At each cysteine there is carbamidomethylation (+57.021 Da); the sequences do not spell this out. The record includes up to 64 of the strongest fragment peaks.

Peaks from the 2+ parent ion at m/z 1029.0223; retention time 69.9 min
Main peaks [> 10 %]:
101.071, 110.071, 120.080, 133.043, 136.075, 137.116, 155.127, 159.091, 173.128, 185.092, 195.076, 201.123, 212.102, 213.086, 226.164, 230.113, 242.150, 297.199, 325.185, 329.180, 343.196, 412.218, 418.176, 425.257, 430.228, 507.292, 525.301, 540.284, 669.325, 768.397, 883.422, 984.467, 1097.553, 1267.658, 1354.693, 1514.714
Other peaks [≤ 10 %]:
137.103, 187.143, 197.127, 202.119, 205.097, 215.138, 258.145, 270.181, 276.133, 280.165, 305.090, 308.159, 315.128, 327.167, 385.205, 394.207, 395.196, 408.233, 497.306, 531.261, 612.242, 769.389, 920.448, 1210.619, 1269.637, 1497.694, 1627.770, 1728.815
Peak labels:
imm(Q): 101.071
imm(C(cam)): 133.043
y1-H2O+: 137.116
y1+: 155.127
a2+: 173.128
int(TI-CO): 187.143
int(TI-H2O): 197.127
b2+: 201.123
int(QT-CO): 202.119
int(QT-H2O): 212.102
int(TI): 215.138
y2+: 226.164
int(QT): 230.113
int(IQ): 242.150
int(SGL): 258.145
y3+: 297.199
int(CSG): 305.090
int(DQA): 315.128
int(IQT-H2O): 325.185
b3+: 329.180
int(IQT): 343.196
y4-NH3+: 408.233
b4-H2O+: 412.218
int(ICSG): 418.176
y4+: 425.257
b4+: 430.228
b5-H2O+: 525.301
y5+: 540.284
y6+: 669.325
y7+: 768.397
y8+: 883.422
y17-NH3++: 920.448
y9+: 984.467
y10+: 1097.553
y12+: 1267.658
y13+: 1354.693
y14-NH3+: 1497.694
y14+: 1514.714
Candidates: {"SIQTICSGLLTDVEDQAAK[+8.0142]": "99%"}
PTMs: a heavy SILAC label on K19; Theoretical neutral mass: 2056.0238 Da; Matched intensity: 82%; Organism: Homo sapiens; Order not shown by the fragments: S1-I2, G8-L9

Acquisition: Taxonomy: Homo sapiens. The sample: strain: HEK293T; material: nuclear extract pull-down; extract: mononucleosome pull-down, in-gel digest; bait: H2AK119ub1 mononucleosome and unmodified H2A mononucleosome mixed. The digestion used trypsin. Instrument: Q Exactive, HCD.